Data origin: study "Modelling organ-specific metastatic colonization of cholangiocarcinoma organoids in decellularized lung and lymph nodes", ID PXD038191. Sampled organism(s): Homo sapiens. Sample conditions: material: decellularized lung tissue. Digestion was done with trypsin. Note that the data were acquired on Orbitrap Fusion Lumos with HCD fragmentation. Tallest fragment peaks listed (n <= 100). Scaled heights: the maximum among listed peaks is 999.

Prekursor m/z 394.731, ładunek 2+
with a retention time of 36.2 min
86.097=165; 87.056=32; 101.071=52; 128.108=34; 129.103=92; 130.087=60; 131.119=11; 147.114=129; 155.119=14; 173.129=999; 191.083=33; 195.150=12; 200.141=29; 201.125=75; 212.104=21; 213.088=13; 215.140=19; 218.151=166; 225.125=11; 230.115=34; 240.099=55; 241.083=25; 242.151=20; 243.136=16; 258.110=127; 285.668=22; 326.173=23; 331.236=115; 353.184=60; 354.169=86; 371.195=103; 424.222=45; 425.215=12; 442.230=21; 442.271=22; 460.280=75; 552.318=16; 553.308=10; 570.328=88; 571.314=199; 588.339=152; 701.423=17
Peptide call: SLQELAK
Est. probability: 99%
Elemental formula: C34H61N9O12; Monoisotopic mass: 787.4440 Da; Bond coverage: 6 of 6; Organism: Homo sapiens
Peak labels: y1 147.114; y2 218.151; y3 331.236; y4 460.280; y5 588.339; y6 701.423; b2 201.125; b5 571.314; y1-H2O 129.103; y1-NH3 130.087; y2-H2O 200.141; y4-H2O 442.271; y5-H2O 570.328; y5-H2O^2 285.668; a2 173.129; internal EL-CO 215.140; internal EL-H2O 225.125; internal QE-CO 230.115; internal QE-H2O 240.099; internal LQ 242.151; internal EL 243.136; internal QE 258.110; internal LQE-H2O 353.184; internal LQE 371.195; internal QELA 442.230; immonium L/I 86.097; immonium Q 101.071